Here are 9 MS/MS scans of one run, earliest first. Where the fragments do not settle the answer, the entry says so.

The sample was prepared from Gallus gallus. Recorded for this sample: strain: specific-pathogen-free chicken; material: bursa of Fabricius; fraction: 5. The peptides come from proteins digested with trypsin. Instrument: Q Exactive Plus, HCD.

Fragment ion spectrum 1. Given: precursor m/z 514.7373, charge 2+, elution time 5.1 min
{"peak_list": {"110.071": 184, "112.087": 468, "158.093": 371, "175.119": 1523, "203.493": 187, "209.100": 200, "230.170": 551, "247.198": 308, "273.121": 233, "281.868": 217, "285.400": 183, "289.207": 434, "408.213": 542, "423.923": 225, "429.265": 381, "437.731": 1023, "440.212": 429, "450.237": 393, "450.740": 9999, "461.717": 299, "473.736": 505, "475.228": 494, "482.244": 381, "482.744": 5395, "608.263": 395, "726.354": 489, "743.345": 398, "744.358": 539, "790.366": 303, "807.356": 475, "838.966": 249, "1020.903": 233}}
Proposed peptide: unknown

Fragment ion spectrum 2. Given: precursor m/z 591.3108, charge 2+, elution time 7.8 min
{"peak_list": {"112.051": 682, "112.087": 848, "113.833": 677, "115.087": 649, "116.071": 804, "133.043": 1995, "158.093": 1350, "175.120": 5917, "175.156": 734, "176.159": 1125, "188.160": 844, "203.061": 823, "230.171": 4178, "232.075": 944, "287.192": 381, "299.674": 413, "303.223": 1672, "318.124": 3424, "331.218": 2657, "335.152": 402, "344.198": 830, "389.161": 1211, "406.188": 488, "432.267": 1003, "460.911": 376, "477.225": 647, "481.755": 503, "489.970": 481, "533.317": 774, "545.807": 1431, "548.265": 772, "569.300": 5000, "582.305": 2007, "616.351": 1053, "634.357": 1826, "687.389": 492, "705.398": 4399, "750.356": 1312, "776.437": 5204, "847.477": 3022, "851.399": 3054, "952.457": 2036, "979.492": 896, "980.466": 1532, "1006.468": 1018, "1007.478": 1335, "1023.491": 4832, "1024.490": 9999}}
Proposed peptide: [TMT6plex]-TTTNSIC[Carbamidomethyl]R
Estimated confidence: 0.55
Other candidates: another sequence or form - 0.45
Ions assigned: [(175.120, "y1+"), (335.152, "y2+"), (750.356, "y6+"), (851.399, "y7+"), (331.218, "b1+"), (432.267, "b2+"), (533.317, "b3+"), (847.477, "b6+"), (158.093, "y1-NH3+"), (318.124, "y2-NH3+"), (303.223, "a1+"), (582.305, "precursor-H2O++"), (112.087, "imm(R-NH3)"), (133.043, "imm(C(cam))"), (230.171, "whole tag")]

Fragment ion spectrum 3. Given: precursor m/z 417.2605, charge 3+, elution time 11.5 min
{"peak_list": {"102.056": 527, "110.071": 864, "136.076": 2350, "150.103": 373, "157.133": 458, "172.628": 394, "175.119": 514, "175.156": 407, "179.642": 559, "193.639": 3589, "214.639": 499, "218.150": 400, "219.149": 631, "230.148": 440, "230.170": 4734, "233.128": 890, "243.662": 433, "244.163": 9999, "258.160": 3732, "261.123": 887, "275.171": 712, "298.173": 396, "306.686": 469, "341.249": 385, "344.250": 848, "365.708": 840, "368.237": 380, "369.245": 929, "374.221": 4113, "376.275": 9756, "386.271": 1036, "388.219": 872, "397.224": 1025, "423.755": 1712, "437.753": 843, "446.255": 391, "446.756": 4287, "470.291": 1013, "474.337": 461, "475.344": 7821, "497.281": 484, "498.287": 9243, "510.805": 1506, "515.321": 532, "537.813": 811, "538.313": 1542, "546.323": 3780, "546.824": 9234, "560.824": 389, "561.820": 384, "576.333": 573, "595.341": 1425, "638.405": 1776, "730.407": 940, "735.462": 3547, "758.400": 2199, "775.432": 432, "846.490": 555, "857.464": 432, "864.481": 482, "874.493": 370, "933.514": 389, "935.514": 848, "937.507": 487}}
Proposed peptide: unassigned

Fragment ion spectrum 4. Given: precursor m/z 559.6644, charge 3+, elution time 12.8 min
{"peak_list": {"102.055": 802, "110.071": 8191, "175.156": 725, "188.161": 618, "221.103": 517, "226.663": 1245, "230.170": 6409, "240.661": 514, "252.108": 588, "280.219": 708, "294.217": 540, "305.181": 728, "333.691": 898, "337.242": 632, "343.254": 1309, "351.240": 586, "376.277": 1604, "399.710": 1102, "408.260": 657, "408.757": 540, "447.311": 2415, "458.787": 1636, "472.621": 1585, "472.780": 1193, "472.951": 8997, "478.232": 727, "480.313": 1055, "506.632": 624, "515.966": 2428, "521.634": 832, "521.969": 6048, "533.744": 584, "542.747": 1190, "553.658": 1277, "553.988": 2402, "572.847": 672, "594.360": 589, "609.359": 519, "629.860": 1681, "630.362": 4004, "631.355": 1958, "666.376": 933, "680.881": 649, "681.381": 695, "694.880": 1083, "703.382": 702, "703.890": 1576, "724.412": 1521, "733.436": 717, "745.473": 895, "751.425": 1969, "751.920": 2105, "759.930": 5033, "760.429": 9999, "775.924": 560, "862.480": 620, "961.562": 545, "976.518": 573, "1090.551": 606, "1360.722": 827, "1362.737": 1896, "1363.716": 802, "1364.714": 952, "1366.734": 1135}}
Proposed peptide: [TMT6plex]-K[TMT6plex]NNEK[TMT6plex]DEL
Estimated confidence: 0.45
Other candidates: another sequence or form - 0.55
Ions assigned: [(733.436, "y4+"), (862.480, "y5+"), (976.518, "y6+"), (1090.551, "y7+"), (294.217, "b1++"), (351.240, "b2++"), (408.260, "b3++"), (472.780, "b4++"), (553.658, "precursor-H2O+++"), (553.988, "precursor-NH3+++"), (102.055, "imm(E)"), (230.170, "whole tag")]

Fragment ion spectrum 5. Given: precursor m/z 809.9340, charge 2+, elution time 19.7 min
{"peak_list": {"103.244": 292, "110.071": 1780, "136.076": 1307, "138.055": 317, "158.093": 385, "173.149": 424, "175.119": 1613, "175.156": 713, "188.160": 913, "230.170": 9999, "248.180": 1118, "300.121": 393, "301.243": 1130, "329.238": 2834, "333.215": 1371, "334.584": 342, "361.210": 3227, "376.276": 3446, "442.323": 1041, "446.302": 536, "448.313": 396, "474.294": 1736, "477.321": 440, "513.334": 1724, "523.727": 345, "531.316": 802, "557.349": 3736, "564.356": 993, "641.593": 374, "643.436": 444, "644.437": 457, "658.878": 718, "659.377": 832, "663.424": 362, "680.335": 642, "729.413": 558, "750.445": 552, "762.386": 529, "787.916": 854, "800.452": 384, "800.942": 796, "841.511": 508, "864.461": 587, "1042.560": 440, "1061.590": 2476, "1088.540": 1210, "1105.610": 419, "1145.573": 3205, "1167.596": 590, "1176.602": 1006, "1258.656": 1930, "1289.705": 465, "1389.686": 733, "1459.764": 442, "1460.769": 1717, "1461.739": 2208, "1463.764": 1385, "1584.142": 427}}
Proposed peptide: [TMT6plex]-MIGPTQGQMTVAR
Estimated confidence: 0.95
Elemental formula: C65[13C]4H120N19[15N]O20S2; Calculated monoisotopic mass: 1617.8534 Da; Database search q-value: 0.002
Ions assigned: [(175.119, "y1+"), (762.386, "y7+"), (1088.540, "y10+"), (1145.573, "y11+"), (1258.656, "y12+"), (361.210, "b1+"), (474.294, "b2+"), (531.316, "b3+"), (729.413, "b5+"), (1042.560, "b8+"), (158.093, "y1-NH3+"), (333.215, "a1+"), (446.302, "a2+"), (230.170, "whole tag")]

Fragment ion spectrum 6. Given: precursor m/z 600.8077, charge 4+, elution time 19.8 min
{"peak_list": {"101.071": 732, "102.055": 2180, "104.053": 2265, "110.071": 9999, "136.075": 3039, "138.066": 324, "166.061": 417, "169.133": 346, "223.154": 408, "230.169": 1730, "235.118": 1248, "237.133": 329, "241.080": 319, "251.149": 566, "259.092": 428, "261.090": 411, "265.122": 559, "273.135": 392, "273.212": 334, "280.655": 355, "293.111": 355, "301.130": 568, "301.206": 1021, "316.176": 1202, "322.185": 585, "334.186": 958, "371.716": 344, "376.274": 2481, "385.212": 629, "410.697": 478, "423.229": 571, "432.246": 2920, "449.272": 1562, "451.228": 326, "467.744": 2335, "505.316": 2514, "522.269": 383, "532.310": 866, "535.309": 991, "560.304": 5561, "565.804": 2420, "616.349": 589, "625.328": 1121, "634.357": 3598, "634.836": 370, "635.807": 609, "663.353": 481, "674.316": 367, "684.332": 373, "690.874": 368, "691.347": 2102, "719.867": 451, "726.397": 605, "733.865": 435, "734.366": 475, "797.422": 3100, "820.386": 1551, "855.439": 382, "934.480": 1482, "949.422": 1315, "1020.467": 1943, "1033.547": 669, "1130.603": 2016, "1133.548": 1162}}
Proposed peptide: [TMT6plex]-AMQMEEALHPVHYEEK[TMT6plex]
Estimated confidence: 0.99
Elemental formula: C100[13C]8H168N24[15N]2O31S2; Calculated monoisotopic mass: 2399.2019 Da; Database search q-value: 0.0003
Ions assigned: [(376.274, "y1+"), (505.316, "y2+"), (634.357, "y3+"), (797.422, "y4+"), (934.480, "y5+"), (467.744, "y5++"), (1033.547, "y6+"), (1130.603, "y7+"), (565.804, "y7++"), (423.229, "y8+++"), (690.874, "y9++"), (726.397, "y10++"), (855.439, "y12++"), (301.206, "b1+"), (432.246, "b2+"), (560.304, "b3+"), (691.347, "b4+"), (820.386, "b5+"), (949.422, "b6+"), (1020.467, "b7+"), (1133.548, "b8+"), (635.807, "b9++"), (684.332, "b10++"), (733.865, "b11++"), (616.349, "y3-H2O+"), (625.328, "y8-H2O++"), (674.316, "b4-NH3+"), (273.212, "a1+"), (532.310, "a3+"), (663.353, "a4+"), (223.154, "LH-CO internal"), (235.118, "HP internal"), (237.133, "VH internal"), (241.080, "EE-H2O internal"), (251.149, "LH internal"), (259.092, "EE internal"), (261.090, "ME internal"), (273.135, "HY-CO internal"), (293.111, "YE internal"), (301.130, "HY internal"), (322.185, "ALH internal"), (334.186, "HPV internal"), (451.228, "EALH internal"), (101.071, "imm(Q)"), (102.055, "imm(E)"), (104.053, "imm(M)"), (110.071, "imm(H)"), (136.075, "imm(Y)"), (230.169, "whole tag"), (734.366, "b11++ M+1")]

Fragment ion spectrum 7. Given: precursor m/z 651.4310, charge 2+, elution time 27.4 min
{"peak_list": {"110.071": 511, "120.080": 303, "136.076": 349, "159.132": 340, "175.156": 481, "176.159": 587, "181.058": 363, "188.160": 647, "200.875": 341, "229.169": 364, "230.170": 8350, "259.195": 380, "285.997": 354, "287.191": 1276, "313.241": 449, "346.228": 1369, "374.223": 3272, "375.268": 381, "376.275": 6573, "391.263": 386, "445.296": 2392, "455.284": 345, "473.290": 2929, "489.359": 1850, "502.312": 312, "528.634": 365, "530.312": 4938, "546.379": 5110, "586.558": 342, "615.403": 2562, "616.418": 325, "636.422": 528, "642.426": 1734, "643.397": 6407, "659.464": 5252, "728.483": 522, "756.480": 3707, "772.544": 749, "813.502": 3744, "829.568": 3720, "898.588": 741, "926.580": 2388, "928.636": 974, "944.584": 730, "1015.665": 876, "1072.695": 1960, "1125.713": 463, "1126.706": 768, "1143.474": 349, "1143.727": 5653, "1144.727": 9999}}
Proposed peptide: [TMT6plex]-GSVGILGLK[TMT6plex]
Estimated confidence: 0.99
Elemental formula: C54[13C]8H110N12[15N]2O15; Calculated monoisotopic mass: 1300.8484 Da; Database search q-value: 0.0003
Ions assigned: [(376.275, "y1+"), (489.359, "y2+"), (546.379, "y3+"), (659.464, "y4+"), (772.544, "y5+"), (829.568, "y6+"), (928.636, "y7+"), (1015.665, "y8+"), (287.191, "b1+"), (374.223, "b2+"), (473.290, "b3+"), (530.312, "b4+"), (643.397, "b5+"), (756.480, "b6+"), (813.502, "b7+"), (926.580, "b8+"), (455.284, "b3-H2O+"), (259.195, "a1+"), (346.228, "a2+"), (445.296, "a3+"), (615.403, "a5+"), (728.483, "a6+"), (898.588, "a8+"), (642.426, "precursor-H2O++"), (230.170, "whole tag")]

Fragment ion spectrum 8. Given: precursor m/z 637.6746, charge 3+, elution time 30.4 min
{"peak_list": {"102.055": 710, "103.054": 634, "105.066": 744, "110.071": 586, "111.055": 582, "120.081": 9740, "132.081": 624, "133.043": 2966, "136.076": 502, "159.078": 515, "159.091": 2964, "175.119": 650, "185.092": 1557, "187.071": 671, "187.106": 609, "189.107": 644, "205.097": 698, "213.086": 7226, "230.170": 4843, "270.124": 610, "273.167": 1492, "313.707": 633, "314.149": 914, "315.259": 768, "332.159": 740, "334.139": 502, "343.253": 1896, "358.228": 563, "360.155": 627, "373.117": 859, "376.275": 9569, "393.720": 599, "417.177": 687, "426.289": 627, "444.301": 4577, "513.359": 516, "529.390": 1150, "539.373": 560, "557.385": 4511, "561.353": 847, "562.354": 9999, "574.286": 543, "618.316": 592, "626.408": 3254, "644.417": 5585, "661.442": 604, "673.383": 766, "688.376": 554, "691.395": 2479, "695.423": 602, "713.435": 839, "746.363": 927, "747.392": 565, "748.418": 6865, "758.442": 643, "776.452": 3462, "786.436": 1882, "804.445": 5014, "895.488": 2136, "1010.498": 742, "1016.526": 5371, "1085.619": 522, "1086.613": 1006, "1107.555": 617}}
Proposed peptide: [TMT6plex]-LTISC[Carbamidomethyl]PDFGEWK[TMT6plex]
Estimated confidence: 0.99
Elemental formula: C82[13C]8H137N17[15N]2O24S; Calculated monoisotopic mass: 1910.0014 Da; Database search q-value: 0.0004
Ions assigned: [(376.275, "y1+"), (562.354, "y2+"), (691.395, "y3+"), (748.418, "y4+"), (895.488, "y5+"), (1107.555, "y7+"), (343.253, "b1+"), (444.301, "b2+"), (557.385, "b3+"), (644.417, "b4+"), (804.445, "b5+"), (1016.526, "b7+"), (273.167, "y2-NH3++"), (673.383, "y3-H2O+"), (426.289, "b2-H2O+"), (539.373, "b3-H2O+"), (626.408, "b4-H2O+"), (786.436, "b5-H2O+"), (315.259, "a1+"), (529.390, "a3+"), (776.452, "a5+"), (159.078, "GE-CO internal"), (185.092, "PD-CO internal"), (187.071, "GE internal"), (205.097, "FG internal"), (213.086, "PD internal"), (334.139, "FGE internal"), (360.155, "PDF internal"), (373.117, "C[Carbamidomethyl]PD internal"), (417.177, "PDFG internal"), (102.055, "imm(E)"), (120.081, "imm(F)"), (133.043, "imm(C(cam))"), (159.091, "imm(W)"), (230.170, "whole tag")]

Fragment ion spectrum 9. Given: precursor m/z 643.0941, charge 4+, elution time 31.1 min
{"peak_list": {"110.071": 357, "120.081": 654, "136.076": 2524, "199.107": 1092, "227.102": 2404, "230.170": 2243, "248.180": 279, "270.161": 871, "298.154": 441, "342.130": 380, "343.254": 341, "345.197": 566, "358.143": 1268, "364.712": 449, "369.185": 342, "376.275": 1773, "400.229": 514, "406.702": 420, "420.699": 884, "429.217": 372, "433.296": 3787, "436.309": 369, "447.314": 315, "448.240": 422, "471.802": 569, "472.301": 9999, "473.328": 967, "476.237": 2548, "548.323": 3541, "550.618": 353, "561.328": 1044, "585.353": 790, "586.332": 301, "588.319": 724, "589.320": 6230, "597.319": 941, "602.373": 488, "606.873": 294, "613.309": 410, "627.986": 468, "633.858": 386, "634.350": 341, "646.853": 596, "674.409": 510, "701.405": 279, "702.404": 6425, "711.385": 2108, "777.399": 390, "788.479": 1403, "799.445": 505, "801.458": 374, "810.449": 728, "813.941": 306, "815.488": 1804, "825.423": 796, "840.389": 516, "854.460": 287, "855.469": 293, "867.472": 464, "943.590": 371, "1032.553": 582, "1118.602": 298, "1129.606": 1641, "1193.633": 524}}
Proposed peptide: unknown